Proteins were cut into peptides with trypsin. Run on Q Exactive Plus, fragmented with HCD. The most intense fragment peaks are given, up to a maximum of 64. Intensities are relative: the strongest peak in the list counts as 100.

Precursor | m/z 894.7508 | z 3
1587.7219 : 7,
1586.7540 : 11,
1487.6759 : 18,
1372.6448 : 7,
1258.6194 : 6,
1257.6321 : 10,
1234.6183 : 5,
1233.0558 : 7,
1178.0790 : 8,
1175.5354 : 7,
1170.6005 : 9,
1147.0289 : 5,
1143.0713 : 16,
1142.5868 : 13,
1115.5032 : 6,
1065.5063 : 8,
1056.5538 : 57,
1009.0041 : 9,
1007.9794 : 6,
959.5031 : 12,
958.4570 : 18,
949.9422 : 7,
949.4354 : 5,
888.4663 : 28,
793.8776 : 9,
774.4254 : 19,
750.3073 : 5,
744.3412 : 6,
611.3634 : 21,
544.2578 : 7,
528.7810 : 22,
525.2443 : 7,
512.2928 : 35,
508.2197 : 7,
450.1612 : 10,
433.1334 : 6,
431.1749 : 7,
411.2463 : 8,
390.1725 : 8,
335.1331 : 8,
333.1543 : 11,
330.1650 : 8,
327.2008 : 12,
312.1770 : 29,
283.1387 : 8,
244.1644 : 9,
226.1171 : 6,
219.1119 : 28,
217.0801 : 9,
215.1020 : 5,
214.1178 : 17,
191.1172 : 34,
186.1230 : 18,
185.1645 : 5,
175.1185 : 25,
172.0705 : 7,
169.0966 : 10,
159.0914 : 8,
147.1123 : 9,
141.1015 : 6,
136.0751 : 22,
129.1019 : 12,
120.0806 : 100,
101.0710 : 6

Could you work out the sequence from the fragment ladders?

For the precursor at m/z 894.7508 in charge state 3+, the neutral mass is 2681.231 Da.

y series, reading in from the C-terminus, initial value water plus a proton (19.018):
y1 175.1185: +156.1007 = R
y2 312.1770: +137.0585 = H
y3 411.2463: +99.0693 = V
y4 512.2928: +101.0465 = T
y5 611.3634: +99.0706 = V
y6 774.4254: +163.0620 = Y
y7 888.4663: +114.0409 = N
y8 959.5031: +71.0368 = A
y9 1056.5538: +97.0507 = P
y10 1170.6005: +114.0467 = N
y11 1257.6321: +87.0316 = S
y12 1372.6448: +115.0127 = D
y13 1487.6759: +115.0311 = D
y14 1586.7540: +99.0781 = V
Last y ion to whole peptide (MH+): 1095.48 = a gap (residues unknown)

Beginning at a proton (1.007), read the b ions from the N-terminus:
b2 219.1119: +218.1046 = tentatively A + F, order unknown
b3 333.1543: +114.0424 = N
b4 390.1725: +57.0182 = G

b 390.1725 plus y 1586.7540 differs from the neutral mass plus two protons by 706.32 = a gap (residues unknown)

From these steps alone: <218.1046>NG<706.32>VDDSNPANYVTVHR.

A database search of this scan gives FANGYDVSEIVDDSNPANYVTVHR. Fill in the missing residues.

218.1046 Da is FA, whose residues add up to 218.106.
706.32 Da is YDVSEI, whose residues add up to 706.317.
Peptide mass: 2681.236 Da (calculated).

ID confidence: 99%
Fragment ions: 120.0806 = Imm-F; 136.0751 = Imm-Y; 141.1015 = internal PA-CO; 169.0966 = internal PA; 172.0705 = internal NG; 175.1185 = y1; 191.1172 = a2; 215.1020 = internal DV; 217.0801 = internal SE; 219.1119 = b2; 283.1387 = internal NPA; 312.1770 = y2; 330.1650 = internal SEI; 333.1543 = b3; 335.1331 = internal NGY; 390.1725 = b4; 411.2463 = y3; 431.1749 = internal DVSE; 450.1612 = internal NGYD; 512.2928 = y4; 528.7810 = y9++; 611.3634 = y5; 744.3412 = y13++; 750.3073 = b7-NH3; 774.4254 = y6; 793.8776 = y14++; 888.4663 = y7; 949.9422 = y17-NH3++; 958.4570 = y17++; 959.5031 = y8; 1007.9794 = y18++; 1056.5538 = y9; 1065.5063 = y19++; 1147.0289 = y20++; 1170.6005 = y10; 1175.5354 = y21++; 1257.6321 = y11; 1372.6448 = y12; 1487.6759 = y13; 1586.7540 = y14